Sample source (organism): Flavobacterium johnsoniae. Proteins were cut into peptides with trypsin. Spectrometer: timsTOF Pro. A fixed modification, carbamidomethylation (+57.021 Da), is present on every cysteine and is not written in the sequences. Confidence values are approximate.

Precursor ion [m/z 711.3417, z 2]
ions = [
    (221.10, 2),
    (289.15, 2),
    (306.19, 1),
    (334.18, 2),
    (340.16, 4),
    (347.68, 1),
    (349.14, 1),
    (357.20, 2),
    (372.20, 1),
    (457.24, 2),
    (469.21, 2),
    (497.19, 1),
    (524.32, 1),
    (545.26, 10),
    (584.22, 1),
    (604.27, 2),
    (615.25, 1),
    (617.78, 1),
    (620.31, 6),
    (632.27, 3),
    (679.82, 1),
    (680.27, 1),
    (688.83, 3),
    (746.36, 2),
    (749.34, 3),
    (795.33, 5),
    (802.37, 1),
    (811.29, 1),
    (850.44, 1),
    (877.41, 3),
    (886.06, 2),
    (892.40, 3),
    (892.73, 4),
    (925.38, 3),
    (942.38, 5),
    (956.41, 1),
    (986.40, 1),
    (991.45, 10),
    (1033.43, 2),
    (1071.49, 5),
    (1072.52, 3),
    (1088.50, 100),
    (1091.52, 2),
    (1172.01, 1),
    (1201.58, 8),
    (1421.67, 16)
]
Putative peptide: YGLPNQEYYFK
Estimated confidence: 99%
PTMs: none | Chemical formula: C69H92N14O19 | Theoretical neutral mass: 1420.6663 Da | Bonds covered: 7 of 10 | Neutral mass: 1420.669 Da | Residues the ladder does not order: Y1-G2, Y9-K11
Interpreted peaks: {"1088.50": "y8", "1421.67": "p", "991.45": "y7", "1201.58": "y9", "620.31": "y4", "1071.49": "y8-NH3", "795.33": "int(PNQEYY)", "340.16": "int(PNQ)", "749.34": "y5", "877.41": "y6", "221.10": "b2", "334.18": "b3", "469.21": "int(PNQE)", "457.24": "y3", "306.19": "a3", "802.37": "b7"}